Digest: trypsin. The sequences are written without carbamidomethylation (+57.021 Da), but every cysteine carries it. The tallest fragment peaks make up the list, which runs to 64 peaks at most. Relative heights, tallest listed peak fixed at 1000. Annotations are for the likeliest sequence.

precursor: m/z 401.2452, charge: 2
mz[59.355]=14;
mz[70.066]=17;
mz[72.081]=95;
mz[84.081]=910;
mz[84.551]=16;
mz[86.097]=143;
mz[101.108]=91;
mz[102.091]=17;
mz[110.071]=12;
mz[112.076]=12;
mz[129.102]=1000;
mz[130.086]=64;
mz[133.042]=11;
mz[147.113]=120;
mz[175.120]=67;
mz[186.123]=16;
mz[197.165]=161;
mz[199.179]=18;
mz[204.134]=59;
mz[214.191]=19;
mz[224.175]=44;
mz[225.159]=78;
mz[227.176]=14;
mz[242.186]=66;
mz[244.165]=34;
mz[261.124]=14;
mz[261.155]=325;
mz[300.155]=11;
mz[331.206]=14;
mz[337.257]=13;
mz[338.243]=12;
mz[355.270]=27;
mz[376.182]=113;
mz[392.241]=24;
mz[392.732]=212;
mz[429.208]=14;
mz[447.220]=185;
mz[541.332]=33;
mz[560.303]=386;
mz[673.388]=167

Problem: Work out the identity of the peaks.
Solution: y1 +K = 147.113, y2 +G = 204.134, y3 +G = 261.155, y4 +D = 376.182, y5 +A = 447.220, y6 +I = 560.303, y7 +L = 673.388, b2 +KL = 242.186, b3 +I = 355.270, b5 +AD = 541.332, y1-18 = 129.102, y1-17 = 130.086, y2-18 = 186.123, y5-18 = 429.208, b2-18 = 224.175, b2-17 = 225.159, b3-18 = 337.257, b3-17 = 338.243, a1 = 101.108, a2 = 214.191, p-18^2 = 392.241, p-17^2 = 392.732, int. LI-28 = 199.179, int. LI = 227.176, int. IAD = 300.155, Imm-K-17 = 84.081, Imm-L/I = 86.097

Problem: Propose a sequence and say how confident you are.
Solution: KLIADGGK
Est. probability: 0.99
Other possibilities: none found

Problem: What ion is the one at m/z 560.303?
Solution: At m/z 560.303: y6, corresponding to the last 6 residues (IADGGK), charge 1+.

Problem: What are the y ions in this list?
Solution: y1, y2, y3, y4, y5, y6 and y7.